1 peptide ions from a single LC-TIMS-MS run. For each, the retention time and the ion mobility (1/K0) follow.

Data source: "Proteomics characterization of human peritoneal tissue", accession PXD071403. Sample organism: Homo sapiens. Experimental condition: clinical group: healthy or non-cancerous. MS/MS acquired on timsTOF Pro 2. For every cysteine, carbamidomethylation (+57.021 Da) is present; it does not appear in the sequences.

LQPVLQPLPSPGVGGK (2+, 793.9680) RT 46.5 min; 1/K0 = 1.039